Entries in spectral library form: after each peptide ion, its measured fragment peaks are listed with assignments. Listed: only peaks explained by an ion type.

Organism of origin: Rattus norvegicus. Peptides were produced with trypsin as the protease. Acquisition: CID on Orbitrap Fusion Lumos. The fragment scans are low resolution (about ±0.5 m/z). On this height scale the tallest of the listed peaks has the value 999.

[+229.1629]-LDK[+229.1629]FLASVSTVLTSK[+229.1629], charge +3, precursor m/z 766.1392
376.26 : 164 [y1]
463.28 : 310 [y2]
538.54 : 91 [b5++]
564.32 : 617 [y3]
565.33 : 131 [y3 isotope]
574.04 : 169 [b6++]
617.59 : 290 [b7++]
658.12 : 314 [b8-H2O++]
667.11 : 337 [b8++]
677.39 : 516 [y4]
678.38 : 204 [y4 isotope]
710.66 : 369 [b9++]
741.49 : 111 [y12++]
752.10 : 697 [b10-H2O++]
776.49 : 130 [y5]
801.59 : 973 [b11-H2O++]
810.66 : 666 [b11++]
867.24 : 999 [b12++]
877.47 : 136 [y6]
917.79 : 348 [b13++]
961.11 : 120 [b14++]
964.56 : 320 [y7]
Est. probability: 0.99

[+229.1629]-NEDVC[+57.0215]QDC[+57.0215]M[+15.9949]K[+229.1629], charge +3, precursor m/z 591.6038
342.25 : 448 [y3++]
344.23 : 193 [b1]
376.26 : 585 [y1]
377.30 : 149 [y1 isotope]
399.87 : 408 [y4++]
424.33 : 290 [b5++]
463.84 : 487 [y5++]
523.34 : 554 [y2]
524.25 : 155 [y2 isotope]
543.96 : 510 [y6++]
545.86 : 287 [b7++]
585.86 : 942 [precursor-H2O+++]
683.30 : 313 [y3]
684.34 : 129 [y3 isotope]
687.35 : 999 [b4]
688.26 : 330 [b4 isotope]
699.37 : 183 [b9++]
798.32 : 310 [y4]
799.39 : 202 [y4 isotope]
847.35 : 495 [b5]
848.37 : 203 [b5 isotope]
975.41 : 347 [b6]
976.39 : 126 [b6 isotope]
1090.49 : 164 [b7]
Est. probability: 0.99